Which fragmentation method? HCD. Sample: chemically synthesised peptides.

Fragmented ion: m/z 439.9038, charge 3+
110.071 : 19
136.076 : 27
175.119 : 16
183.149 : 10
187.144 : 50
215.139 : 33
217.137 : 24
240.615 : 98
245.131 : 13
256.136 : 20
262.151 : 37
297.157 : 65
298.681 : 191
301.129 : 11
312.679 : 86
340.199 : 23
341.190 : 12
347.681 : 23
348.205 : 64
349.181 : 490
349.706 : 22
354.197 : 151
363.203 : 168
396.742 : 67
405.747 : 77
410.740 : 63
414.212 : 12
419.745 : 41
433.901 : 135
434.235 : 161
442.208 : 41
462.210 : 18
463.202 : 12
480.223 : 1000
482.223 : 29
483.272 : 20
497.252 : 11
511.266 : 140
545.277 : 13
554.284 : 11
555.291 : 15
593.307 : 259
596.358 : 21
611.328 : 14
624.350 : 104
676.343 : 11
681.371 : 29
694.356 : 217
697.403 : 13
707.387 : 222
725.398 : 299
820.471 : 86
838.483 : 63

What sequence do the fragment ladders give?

A neutral mass of 1316.690 Da follows from the precursor at m/z 439.9038 with charge 3+.

y-ion ladder, read starting at the C-terminus, from H2O plus a proton (19.018):
y1 175.119: +156.101 = R
y2 262.151: +87.032 = S
y3 349.181: +87.030 = S
y4 480.223: +131.042 = M
y5 593.307: +113.084 = L/I
y6 694.356: +101.049 = T
From the last y ion to the whole peptide (MH+): 623.34 = a stretch of undetermined residues

Here is the b series, read from the N-terminus and starting from a proton (1.007):
b 348.205: +347.198 = a stretch of undetermined residues
b 511.266: +163.061 = Y
b 624.350: +113.084 = L/I
b 725.398: +101.048 = T
b 838.483: +113.085 = L/I

So far the sequence reads (347.198 Da)YLTLMSSR, with masses in place of the unread parts. Leu and Ile weigh the same, so both are written L.

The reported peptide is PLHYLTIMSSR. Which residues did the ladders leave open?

PLH accounts for the 347.198 gap (calc. 347.196).
The whole peptide comes to 1316.691 Da, against 1316.690 measured.

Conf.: very high
Assignments: H immonium at 110.071, Y immonium at 136.076, y1 at 175.119, a2 at 183.149, int. LT-28 at 187.144, int. LT at 215.139, int. IM-28 at 217.137, y4^2+ at 240.615, int. IM at 245.131, b4^2+ at 256.136, y2 at 262.151, y5^2+ at 297.157, int. HY at 301.129, b5^2+ at 312.679, y6^2+ at 347.681, b3 at 348.205, y3 at 349.181, b6-18^2+ at 354.197, b6^2+ at 363.203, b7-18^2+ at 410.740, int. LHY at 414.212, b7^2+ at 419.745, p-18^3+ at 433.901, p-18^3+ isotope at 434.235, y4-18 at 462.210, y4-17 at 463.202, y4 at 480.223, a4 at 483.272, b4 at 511.266, y9-18^2+ at 545.277, y9^2+ at 554.284, y5 at 593.307, a5 at 596.358, b5 at 624.350, y6-18 at 676.343, y6 at 694.356, a6 at 697.403, b6-18 at 707.387, b6 at 725.398, b7-18 at 820.471, b7 at 838.483